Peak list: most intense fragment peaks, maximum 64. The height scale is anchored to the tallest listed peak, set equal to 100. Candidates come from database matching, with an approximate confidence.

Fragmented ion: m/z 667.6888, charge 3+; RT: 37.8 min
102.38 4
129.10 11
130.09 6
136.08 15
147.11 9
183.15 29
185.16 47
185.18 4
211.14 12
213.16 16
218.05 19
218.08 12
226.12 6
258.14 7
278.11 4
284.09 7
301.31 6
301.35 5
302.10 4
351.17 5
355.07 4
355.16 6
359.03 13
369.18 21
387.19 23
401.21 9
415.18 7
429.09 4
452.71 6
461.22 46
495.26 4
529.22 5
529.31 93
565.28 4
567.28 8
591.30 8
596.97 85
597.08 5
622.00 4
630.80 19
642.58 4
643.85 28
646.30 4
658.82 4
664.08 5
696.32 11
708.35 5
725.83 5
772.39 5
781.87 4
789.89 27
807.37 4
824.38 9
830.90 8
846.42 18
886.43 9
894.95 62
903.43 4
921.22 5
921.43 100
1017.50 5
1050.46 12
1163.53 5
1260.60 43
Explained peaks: y1 (147.11); y4 (529.31); y6 (772.39); y13++ (708.35); y14++ (789.89); y15++ (846.42); y16++ (894.95); y16+++ (596.97); b2 (213.16); y1-H2O (129.10); y1-NH3 (130.09); y2-H2O (258.14); y16-NH3++ (886.43); a2 (185.16); imm. Y (136.08)
Assignment: VIPLYGRGSTGQQDPREK
Chance of being right: 90%
Elemental formula: C86H141N27O28
Calculated monoisotopic mass: 2000.0439 Da
Error: +0.3 ppm
Bonds covered: 7 of 17
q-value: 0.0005
Protein's organism: Mus musculus
Precursor neutral mass: 2000.045 Da

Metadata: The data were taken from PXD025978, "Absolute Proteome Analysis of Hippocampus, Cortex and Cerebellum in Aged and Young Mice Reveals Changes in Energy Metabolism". The sample originates from Mus musculus. Sample conditions: strain: C57BL/10J; extract: SDS lysate, MED FASP LysC and trypsin digest. Proteolysis was carried out with trypsin. The fragmentation method was HCD, and the measurements were made on Q Exactive HF.